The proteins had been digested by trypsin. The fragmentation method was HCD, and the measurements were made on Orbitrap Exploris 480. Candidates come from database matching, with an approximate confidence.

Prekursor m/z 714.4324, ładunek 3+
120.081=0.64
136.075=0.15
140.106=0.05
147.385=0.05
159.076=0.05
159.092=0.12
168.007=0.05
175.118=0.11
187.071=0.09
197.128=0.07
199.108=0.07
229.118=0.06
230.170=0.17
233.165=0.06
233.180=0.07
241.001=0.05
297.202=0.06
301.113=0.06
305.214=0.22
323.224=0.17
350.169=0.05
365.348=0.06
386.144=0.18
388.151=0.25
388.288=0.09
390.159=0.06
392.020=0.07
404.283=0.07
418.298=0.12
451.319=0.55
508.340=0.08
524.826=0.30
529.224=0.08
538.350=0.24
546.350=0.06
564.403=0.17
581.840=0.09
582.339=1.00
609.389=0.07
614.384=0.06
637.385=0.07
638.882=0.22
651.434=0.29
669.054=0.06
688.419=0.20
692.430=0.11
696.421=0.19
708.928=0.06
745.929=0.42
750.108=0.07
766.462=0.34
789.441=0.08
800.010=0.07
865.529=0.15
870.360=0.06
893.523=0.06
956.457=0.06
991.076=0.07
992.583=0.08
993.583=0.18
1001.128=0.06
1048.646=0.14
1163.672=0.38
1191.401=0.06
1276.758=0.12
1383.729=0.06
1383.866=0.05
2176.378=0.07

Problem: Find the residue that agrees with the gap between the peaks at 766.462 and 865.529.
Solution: The match is valine (V): gap 99.067, residue mass 99.068.

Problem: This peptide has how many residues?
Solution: A total of 13 residues.

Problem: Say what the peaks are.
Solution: 451.319 -> y1 | 564.403 -> y2 | 651.434 -> y3 | 766.462 -> y4 | 865.529 -> y5 | 1048.646 -> b6 | 524.826 -> b6^2 | 1163.672 -> b7 | 582.339 -> b7^2 | 1276.758 -> b8 | 638.882 -> b8^2 | 688.419 -> b9^2 | 745.929 -> b10^2 | 789.441 -> b11^2 | 229.118 -> internal-DL | 120.081 -> imm F | 305.214 -> whole tag

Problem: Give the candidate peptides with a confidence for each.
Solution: (tmtpro)-RLFLVDDLVDSLK(tmtpro)
Reliability: secure, 99%